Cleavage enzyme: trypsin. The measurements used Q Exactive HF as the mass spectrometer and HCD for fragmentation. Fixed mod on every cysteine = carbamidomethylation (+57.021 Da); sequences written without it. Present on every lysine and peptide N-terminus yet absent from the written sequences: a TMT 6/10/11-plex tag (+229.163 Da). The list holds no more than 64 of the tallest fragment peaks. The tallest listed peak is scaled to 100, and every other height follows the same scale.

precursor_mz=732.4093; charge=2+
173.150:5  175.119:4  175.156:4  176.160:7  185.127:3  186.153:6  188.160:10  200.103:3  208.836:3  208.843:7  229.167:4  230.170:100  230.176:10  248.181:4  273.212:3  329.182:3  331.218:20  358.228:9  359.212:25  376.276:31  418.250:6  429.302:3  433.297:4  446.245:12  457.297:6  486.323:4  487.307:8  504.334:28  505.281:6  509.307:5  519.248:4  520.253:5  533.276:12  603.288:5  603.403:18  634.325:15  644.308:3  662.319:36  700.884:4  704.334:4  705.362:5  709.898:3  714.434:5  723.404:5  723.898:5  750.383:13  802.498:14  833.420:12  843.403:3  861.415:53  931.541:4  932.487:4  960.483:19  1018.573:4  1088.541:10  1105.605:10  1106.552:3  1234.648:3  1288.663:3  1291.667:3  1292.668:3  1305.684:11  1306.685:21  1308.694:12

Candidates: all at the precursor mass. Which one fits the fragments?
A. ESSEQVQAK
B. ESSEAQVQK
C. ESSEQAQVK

The answer is B. The matched b and y ions number 10 for A, 14 for B and 12 for C.

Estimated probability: 99%
Fragment matches:
mz,ion
200.103,int AQ
230.170,tag ion
331.218,a1
359.212,b1
376.276,y1
418.250,a2
446.245,b2
486.323,y2-H2O
487.307,y2-NH3
504.334,y2
505.281,a3
533.276,b3
603.403,y3
634.325,a4
644.308,b4-H2O
662.319,b4
714.434,y4-NH3
723.404,parent-H2O^2
723.898,parent-NH3^2
802.498,y5
833.420,a6
843.403,b6-H2O
861.415,b6
931.541,y6
932.487,a7
960.483,b7
1018.573,y7
1088.541,b8
1105.605,y8